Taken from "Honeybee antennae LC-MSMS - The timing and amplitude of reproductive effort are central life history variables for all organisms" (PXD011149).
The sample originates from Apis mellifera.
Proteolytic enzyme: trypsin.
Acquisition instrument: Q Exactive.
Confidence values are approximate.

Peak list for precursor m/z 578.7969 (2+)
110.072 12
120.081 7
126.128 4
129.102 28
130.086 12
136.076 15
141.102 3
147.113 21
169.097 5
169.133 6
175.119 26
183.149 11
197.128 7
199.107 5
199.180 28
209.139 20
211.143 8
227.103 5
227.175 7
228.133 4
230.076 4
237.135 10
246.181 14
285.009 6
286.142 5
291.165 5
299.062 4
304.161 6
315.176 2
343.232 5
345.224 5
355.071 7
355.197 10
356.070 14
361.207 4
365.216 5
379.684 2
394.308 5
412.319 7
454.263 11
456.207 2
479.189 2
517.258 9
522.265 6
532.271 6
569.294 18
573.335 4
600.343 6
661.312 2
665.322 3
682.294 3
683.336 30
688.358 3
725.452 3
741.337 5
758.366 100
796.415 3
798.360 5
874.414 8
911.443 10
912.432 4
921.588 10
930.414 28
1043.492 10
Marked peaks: y6 758.366; y8 930.414; a2 199.180; y1 175.119; y9 1043.492; b2 227.175; y4 532.271; y6-NH3 741.337; y5 661.312; y6²⁺ 379.684
Potential peptides:
1. ILGDPEELDR (prob. 0.99)
Modified residues: none | Chemical formula: C49H81N13O19 | Calculated mass: 1155.5772 Da | Error: +1.8 ppm | Intensity explained: 33% | Cleavages seen: 6 of 9 | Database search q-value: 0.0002 | From protein: InaD-like protein (LOC409020, A0A7M7SQ09) | Organism: Apis mellifera